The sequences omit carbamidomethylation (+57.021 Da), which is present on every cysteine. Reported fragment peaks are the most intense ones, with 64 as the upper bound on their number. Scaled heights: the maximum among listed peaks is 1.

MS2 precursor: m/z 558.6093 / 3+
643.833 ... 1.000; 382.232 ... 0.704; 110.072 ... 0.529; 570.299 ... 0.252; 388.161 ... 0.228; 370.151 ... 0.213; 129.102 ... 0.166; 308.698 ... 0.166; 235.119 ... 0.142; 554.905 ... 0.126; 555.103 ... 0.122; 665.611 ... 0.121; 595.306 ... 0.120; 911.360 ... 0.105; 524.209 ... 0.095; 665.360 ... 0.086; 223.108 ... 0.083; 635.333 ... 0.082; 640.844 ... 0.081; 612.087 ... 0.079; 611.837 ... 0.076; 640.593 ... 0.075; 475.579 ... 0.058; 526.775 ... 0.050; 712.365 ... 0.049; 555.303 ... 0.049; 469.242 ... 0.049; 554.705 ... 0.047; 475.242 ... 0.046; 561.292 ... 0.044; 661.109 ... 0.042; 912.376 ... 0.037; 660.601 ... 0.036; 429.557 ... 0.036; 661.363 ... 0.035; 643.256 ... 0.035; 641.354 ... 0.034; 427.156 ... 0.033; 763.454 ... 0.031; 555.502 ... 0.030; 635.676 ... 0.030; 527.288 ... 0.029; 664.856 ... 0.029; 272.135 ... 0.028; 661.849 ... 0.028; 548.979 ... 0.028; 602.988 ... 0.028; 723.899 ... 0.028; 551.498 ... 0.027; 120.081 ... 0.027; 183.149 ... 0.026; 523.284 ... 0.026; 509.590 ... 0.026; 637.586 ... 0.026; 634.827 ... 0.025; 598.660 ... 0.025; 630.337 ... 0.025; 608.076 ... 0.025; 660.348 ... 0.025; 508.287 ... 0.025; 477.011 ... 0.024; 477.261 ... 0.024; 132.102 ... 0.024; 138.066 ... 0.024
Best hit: SYHPHSSDVRSVRF
Est. probability: 90%
Alternatives: none close
PTMs: none | Elemental formula: C73H108N24O22 | Precursor mass error: -0.6 ppm | Matched intensity: 60% | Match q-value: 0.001 | Measured neutral mass: 1672.806 Da
Marked peaks: y11 2+ = 643.833, y6 2+ = 382.232, imm H = 110.072, b3 = 388.161, b3-H2O = 370.151, int HP = 235.119, y10 2+ = 595.306, b8 = 911.360, int PHSSD = 524.209, a2 = 223.108, y12 3+ isotope = 475.579, y9 2+ = 526.775, y12 2+ = 712.365, y12 3+ = 475.242, y11 3+ = 429.557, int HSSD = 427.156, y6 = 763.454, imm F = 120.081, y11-H2O 2+ = 634.827, y4 = 508.287

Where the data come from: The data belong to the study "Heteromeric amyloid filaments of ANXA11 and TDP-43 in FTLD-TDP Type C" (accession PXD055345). In terms of species, the sample is from Homo sapiens. Sample conditions: material: prefrontal cortex, sarkosyl-insoluble filament extract; clinical group: FTLD-TDP type C; extract: sarkosyl-insoluble, chymotrypsin digest; fraction: 4. enzyme=chymotrypsin. The fragmentation method was HCD, and the measurements were made on Q Exactive Plus.